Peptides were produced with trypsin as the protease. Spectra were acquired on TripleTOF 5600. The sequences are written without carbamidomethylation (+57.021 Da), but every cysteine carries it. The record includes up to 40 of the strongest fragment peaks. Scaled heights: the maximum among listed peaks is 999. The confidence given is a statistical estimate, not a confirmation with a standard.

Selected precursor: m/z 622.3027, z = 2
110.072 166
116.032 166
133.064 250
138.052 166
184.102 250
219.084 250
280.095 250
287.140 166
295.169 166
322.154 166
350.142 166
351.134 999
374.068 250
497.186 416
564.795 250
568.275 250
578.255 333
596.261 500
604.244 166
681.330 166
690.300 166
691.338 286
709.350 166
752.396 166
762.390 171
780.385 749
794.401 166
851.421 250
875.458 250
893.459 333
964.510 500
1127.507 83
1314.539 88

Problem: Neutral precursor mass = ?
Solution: Multiplying (m/z − 1.00728) by 2 gives a neutral mass of 1242.591 Da.

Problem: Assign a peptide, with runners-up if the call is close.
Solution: ETHEVIAIAM[+15.9949]N (99%)

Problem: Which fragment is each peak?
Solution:
mz,ion
110.072,imm. H
280.095,y2+
350.142,b3-H2O+
351.134,y3+
568.275,a5+
578.255,b5-H2O+
596.261,b5+
691.338,b6-H2O+
709.350,b6+
752.396,a7+
762.390,b7-H2O+
780.385,b7+
875.458,b8-H2O+
893.459,b8+
964.510,b9+

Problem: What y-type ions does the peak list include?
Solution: y2 and y3.

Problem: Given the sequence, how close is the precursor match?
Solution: m/z (calc) = 622.3030; error = -0.5 ppm.

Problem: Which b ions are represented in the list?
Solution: b5, b6, b7, b8 and b9.